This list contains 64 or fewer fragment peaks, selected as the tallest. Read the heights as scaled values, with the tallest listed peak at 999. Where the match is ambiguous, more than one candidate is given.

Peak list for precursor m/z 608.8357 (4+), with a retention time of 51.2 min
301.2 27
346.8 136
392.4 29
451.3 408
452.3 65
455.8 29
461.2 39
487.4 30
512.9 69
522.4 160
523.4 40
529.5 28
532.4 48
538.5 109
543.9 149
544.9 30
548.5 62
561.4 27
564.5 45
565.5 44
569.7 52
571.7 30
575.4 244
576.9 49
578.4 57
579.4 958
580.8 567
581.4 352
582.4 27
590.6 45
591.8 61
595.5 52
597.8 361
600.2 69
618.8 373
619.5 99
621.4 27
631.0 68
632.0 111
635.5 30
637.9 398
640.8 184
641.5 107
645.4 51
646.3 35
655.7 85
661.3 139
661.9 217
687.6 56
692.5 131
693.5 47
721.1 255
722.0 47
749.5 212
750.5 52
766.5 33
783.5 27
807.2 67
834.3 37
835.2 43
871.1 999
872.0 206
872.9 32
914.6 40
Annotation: 346.8: y4(2+), 451.3: y1, 452.3: y1 isotope, 522.4: y2, 523.4: y2 isotope, 579.4: y3, 632.0: b9-H2O(2+) or y9-H2O(2+), 640.8: y9(2+) or b9(2+), 692.5: y4, 693.5: y4 isotope, 721.1: b10(2+), 749.5: b11(2+), 783.5: b4, 871.1: b13(2+)
ID: (tmtpro)-EIVHIQAGQC(cam)GN(deam)QIGAK(tmtpro) (prob. 0.35); alternatively (tmtpro)-EIVHLQAGQC(cam)GN(deam)QIGAK(tmtpro) (prob. 0.35); alternatively (tmtpro)-EIVHIQAGQ(deam)C(cam)GNQIGAK(tmtpro) (prob. 0.25)
Observed mass: 2431.314 Da

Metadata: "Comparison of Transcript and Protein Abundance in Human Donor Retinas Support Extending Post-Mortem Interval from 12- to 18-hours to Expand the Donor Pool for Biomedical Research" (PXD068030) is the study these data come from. Sample from Homo sapiens. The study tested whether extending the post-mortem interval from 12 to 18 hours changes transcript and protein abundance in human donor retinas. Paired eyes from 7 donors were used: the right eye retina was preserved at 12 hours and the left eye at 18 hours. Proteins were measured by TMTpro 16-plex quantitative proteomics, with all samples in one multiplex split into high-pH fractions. Recorded for this sample: material: retina (macular punch inferior to fovea); mixed in multiplex: post-mortem interval 12 h and 18 h, 7 donors; fraction: high pH fraction 26% acetonitrile. The digesting enzyme was trypsin. MS2 spectra: CID, acquired on Orbitrap Eclipse. Fragment masses are of low resolution, good to about 0.5 m/z.